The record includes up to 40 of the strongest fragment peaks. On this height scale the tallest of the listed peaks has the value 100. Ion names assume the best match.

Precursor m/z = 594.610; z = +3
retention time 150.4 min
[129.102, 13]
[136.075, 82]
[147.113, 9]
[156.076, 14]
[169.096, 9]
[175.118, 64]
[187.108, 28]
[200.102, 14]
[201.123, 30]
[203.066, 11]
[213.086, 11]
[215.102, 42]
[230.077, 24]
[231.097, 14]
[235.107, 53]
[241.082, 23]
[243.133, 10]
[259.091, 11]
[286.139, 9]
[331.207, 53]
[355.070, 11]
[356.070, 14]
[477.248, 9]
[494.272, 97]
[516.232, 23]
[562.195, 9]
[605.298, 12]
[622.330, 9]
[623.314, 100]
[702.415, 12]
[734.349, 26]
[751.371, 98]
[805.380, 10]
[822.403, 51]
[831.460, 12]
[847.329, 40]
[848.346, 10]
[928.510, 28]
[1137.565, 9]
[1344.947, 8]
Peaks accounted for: 175.12 y1, 331.21 y3, 494.27 y4, 623.31 y5, 751.37 y6, 822.40 y7, 215.10 b2, 286.14 b3, 516.23 b5, 847.33 b8, 477.25 y4-NH3, 734.35 y6-NH3, 805.38 y7-NH3, 187.11 a2, 200.10 int(AQ), 203.07 int(SD), 213.09 int(TE-H2O), 231.10 int(TE), 241.08 int(EE-H2O), 259.09 int(EE), 136.08 immonium Y
First choice: VDATEESDLAQQ[Deamidated]YGVR
ID confidence: 95%
Runners-up: VDATEESDLAQ[Deamidated]QYGVR (5%)
Mods: deamidation on Q12 | Chemical formula: C74H116N20O31 | Theoretical neutral mass: 1780.8115 Da | Intensity explained: 73% | Protein match: Protein disulfide-isomerase (P4HB, P07237) | Organism: Homo sapiens | Measured neutral mass: 1780.808 Da | Order taken from the database: V1-D2, T4-E5, E6-D8, G14-V15

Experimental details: Species of origin: Homo sapiens. Recorded for this sample: method: SILAC spike-in standard, Q Exactive LC-MS/MS. The enzyme used for digestion was trypsin. The fragmentation method was HCD.